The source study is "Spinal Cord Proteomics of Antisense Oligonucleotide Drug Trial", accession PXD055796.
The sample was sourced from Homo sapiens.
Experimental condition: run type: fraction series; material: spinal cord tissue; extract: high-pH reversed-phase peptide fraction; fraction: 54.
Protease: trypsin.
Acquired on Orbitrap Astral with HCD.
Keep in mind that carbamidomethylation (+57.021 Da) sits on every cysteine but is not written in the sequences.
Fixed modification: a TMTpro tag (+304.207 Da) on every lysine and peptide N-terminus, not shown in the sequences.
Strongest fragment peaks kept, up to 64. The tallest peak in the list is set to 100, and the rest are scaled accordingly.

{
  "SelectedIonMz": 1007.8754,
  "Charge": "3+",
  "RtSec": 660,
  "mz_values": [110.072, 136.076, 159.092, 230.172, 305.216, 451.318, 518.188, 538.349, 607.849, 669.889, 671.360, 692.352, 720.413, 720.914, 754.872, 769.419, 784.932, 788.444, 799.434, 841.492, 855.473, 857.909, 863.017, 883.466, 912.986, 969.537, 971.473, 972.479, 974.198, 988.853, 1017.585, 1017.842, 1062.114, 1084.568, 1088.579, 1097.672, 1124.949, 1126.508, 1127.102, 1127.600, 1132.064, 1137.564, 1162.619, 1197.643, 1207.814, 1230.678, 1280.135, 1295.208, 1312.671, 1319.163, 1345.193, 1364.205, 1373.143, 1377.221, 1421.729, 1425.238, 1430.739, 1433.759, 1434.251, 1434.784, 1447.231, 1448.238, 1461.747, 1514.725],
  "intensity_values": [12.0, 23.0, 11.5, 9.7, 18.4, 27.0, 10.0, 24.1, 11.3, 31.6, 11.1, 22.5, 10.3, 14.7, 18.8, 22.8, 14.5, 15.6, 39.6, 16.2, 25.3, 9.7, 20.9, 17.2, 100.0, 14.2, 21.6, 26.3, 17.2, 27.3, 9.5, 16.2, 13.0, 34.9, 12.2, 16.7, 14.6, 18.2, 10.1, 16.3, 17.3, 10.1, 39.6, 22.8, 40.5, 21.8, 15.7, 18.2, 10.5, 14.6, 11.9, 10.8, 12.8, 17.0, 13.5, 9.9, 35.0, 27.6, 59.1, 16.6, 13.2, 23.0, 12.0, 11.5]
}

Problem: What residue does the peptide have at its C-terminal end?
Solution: K, that is, lysine.

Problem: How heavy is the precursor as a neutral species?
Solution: 3020.604 Da, i.e. (m/z − 1.00728) × 3.

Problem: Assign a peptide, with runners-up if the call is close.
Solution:
* EEEITKEEIDILSDACSK, probability 99%

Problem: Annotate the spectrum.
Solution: y1 +K = 451.318 | y2 +S = 538.349 | y4 +AC = 769.419 | y6 +SD = 971.473 | y7 +L = 1084.568 | y8 +I = 1197.643 | y9 +D = 1312.671 | b6(2+) = 669.889 | b9(2+) +EEI = 855.473 | b10(2+) +D = 912.986 | b11(2+) +I = 969.537 | b14(2+) +LSD = 1127.102 | b15(2+) +A = 1162.619 | cleaved tag = 305.216 | y6 iso1 = 972.479 | b14(2+) iso1 = 1127.600

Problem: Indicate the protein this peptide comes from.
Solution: Mitochondrial proton/calcium exchanger protein (LETM1, O95202), residues 537 to 554.

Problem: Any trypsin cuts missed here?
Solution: The missed-cleavage count is 1, with no cut after K6.